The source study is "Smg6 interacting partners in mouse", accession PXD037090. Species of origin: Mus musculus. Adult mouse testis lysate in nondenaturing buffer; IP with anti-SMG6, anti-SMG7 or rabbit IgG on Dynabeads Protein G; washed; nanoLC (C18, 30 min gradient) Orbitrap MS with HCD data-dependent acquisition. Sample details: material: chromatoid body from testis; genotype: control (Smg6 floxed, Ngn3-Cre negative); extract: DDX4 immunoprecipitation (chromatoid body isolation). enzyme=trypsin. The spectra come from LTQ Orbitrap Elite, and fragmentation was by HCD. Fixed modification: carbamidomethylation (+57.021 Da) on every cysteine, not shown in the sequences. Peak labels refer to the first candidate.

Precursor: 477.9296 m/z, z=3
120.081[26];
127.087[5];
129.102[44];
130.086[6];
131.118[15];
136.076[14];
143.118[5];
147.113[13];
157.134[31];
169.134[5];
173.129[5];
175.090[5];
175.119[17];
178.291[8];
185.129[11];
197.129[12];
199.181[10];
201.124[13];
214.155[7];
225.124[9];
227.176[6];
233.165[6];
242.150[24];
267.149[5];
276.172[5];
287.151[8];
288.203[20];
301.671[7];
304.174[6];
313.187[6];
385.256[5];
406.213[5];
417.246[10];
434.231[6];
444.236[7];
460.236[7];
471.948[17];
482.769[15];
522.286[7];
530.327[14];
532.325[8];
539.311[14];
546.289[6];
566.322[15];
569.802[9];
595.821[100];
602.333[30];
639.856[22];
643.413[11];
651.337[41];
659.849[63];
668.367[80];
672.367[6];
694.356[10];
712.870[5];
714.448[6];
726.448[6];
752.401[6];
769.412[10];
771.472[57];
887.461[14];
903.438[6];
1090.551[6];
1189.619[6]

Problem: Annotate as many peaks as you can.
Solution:
175.119  y(1) +R
288.203  y(2) +I
417.246  y(3) +E
546.289  y(4) +E
887.461  y(7) +PPF
444.236  y(7)++
522.286  y(8)++ +R
595.821  y(9)++ +F
659.849  y(10)++ +Q
242.150  b(2) +LQ
651.337  y(10)-NH3++
225.124  b(2)-NH3
214.155  a(2)
120.081  immonium F

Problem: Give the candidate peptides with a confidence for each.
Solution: LQFRPPFEEIR - firm

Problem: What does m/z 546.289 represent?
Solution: At m/z 546.289 the ion is y(4), which denotes the last 4 residues (EEIR), charge 1+.

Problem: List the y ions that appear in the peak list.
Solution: y1, y2, y3, y4, y7, y8, y9 and y10.

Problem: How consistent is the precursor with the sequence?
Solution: Theoretical m/z 477.9296; mass error 0.0 ppm.